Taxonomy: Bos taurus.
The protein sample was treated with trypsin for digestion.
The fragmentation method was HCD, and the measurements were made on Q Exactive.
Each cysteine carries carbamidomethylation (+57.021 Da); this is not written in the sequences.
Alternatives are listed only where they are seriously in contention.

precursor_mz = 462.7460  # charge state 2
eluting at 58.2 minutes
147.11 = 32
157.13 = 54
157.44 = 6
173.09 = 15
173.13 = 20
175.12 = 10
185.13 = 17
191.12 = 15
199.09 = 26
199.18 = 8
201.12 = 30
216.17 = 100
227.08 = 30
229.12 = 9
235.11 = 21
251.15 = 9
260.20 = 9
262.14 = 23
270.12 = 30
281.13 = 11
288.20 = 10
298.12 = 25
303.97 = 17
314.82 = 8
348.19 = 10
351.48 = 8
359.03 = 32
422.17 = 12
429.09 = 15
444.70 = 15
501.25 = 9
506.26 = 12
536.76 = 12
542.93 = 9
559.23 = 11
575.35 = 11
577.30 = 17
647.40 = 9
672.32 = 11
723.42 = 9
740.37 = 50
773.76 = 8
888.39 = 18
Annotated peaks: {"147.11": "y1", "262.14": "y2", "506.26": "y4", "577.30": "y5", "740.37": "y6", "185.13": "b2", "348.19": "b3", "157.13": "a2"}
Best candidate: ALYALMDK (0.99)
Mods: none
Molecular formula: C42H69N9O12S
Theoretical neutral mass: 923.4786 Da
Matched intensity: 26%
Bonds covered: 5 of 7
Protein match: OTU domain-containing protein 7B (OTUD7B, E1B9S7)
Measured neutral mass: 923.477 Da